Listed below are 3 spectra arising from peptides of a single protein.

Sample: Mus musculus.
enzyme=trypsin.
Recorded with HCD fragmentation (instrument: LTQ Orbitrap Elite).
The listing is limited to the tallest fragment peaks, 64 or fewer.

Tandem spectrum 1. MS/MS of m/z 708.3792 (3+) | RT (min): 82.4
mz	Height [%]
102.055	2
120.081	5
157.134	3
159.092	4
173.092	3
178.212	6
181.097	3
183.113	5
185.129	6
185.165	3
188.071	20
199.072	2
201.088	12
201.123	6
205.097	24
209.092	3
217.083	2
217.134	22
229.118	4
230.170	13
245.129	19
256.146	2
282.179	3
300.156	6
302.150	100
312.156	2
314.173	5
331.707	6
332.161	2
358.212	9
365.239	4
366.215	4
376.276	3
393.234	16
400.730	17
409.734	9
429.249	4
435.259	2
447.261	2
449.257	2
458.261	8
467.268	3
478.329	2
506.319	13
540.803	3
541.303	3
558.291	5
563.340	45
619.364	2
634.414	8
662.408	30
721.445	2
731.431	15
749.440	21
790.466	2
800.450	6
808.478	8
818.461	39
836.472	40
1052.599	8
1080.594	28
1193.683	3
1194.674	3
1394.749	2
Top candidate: (tmt)-YLGVSSPFLAEVLSEPW 99%
Peak identities: 205.097 is y(1) +W; 302.150 is y(2) +P; 393.234 is b(1) +(tmt)-Y; 506.319 is b(2) +L; 563.340 is b(3) +G; 662.408 is b(4) +V; 749.440 is b(5) +S; 836.472 is b(6) +S; 1080.594 is b(8) +PF; 1193.683 is b(9) +L; 731.431 is b(5)-H2O; 818.461 is b(6)-H2O; 365.239 is a(1); 634.414 is a(4); 721.445 is a(5); 808.478 is a(6); 1052.599 is a(8); 157.134 is int. LA-CO; 173.092 is int. AE-CO; 183.113 is int. LS-H2O; 185.129 is int. LA; 199.072 is int. SE-H2O; 201.088 is int. AE; 201.123 is int. LS; 217.083 is int. SE; 217.134 is int. PF-CO; 229.118 is int. EV; 245.129 is int. PF; 300.156 is int. AEV; 314.173 is int. LAE; 332.161 is int. SPF; 358.212 is int. PFL; 429.249 is int. PFLA; 558.291 is int. PFLAE; 102.055 is immonium E; 120.081 is immonium F; 159.092 is immonium W; 230.170 is cleaved tag

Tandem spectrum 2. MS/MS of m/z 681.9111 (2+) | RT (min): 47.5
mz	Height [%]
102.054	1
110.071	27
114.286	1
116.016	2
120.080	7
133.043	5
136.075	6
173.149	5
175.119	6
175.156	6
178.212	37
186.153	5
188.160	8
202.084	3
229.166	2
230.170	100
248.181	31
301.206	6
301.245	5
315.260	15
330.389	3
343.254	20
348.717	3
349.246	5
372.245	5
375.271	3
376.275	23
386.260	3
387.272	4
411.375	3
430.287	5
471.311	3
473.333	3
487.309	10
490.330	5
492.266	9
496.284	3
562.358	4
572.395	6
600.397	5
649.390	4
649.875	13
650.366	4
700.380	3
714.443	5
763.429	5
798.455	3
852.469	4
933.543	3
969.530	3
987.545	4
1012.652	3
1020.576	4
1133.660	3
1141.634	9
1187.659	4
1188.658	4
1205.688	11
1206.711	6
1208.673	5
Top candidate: (tmt)-LSGINSWK(tmt) 99%
Peak identities: 376.275 is y(1) +K(tmt); 562.358 is y(2) +W; 649.390 is y(3) +S; 763.429 is y(4) +N; 933.543 is y(6) +GI; 1020.576 is y(7) +S; 343.254 is b(1) +(tmt)-L; 430.287 is b(2) +S; 487.309 is b(3) +G; 600.397 is b(4) +I; 714.443 is b(5) +N; 987.545 is b(7) +SW; 969.530 is b(7)-H2O; 315.260 is a(1); 572.395 is a(4); 230.170 is cleaved tag

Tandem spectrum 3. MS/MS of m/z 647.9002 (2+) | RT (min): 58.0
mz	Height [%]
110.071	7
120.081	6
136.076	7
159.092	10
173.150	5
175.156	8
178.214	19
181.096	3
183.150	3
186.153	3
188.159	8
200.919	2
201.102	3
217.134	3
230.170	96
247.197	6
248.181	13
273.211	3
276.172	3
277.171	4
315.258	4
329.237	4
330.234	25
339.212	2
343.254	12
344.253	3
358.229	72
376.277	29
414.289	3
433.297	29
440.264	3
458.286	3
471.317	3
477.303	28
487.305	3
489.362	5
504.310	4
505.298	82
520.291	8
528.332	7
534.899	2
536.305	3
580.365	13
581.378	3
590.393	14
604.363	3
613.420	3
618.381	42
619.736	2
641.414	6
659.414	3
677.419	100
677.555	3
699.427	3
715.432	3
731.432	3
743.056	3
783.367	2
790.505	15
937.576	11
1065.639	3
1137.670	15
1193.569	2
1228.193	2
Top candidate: (tmt)-QFLPFGK(tmt) 99%
Peak identities: 376.277 is y(1) +K(tmt); 433.297 is y(2) +G; 580.365 is y(3) +F; 677.419 is y(4) +P; 339.212 is y(4)^2+; 790.505 is y(5) +L; 937.576 is y(6) +F; 358.229 is b(1) +(tmt)-Q; 505.298 is b(2) +F; 618.381 is b(3) +L; 715.432 is b(4) +P; 330.234 is a(1); 477.303 is a(2); 590.393 is a(3); 120.081 is immonium F; 230.170 is cleaved tag

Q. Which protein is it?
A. Carnitine O-palmitoyltransferase 1, muscle isoform (Cpt1b, Q924X2).

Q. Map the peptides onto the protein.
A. LSGINSWK (33-40), QFLPFGK (550-556), YLGVSSPFLAEVLSEPW (666-682).

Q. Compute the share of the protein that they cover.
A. The sequence coverage is 32 of 772 residues, equal to 4%.